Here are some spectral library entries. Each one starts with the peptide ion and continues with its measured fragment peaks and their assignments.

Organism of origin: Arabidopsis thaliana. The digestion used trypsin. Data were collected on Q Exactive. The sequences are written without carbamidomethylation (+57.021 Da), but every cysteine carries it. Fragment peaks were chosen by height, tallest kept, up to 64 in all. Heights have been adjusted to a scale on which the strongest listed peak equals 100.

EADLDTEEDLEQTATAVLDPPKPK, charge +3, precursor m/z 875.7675
526.219	4% = b5-H2O;
566.369	100% = y5;
627.265	5% = b6-H2O;
681.398	6% = y6;
685.271	4%;
703.280	3%;
794.491	9% = y7;
839.465	5%;
893.549	10% = y8;
903.451	4%;
926.492	3% = y17(2+);
964.585	10% = y9;
1018.397	6% = b9;
1041.540	9% = y19(2+);
1065.640	22% = y10;
1099.060	14% = y20(2+);
1136.668	23% = y11;
1237.732	23% = y12;
1365.780	20% = y13;
1494.820	13% = y14
Probability: 99%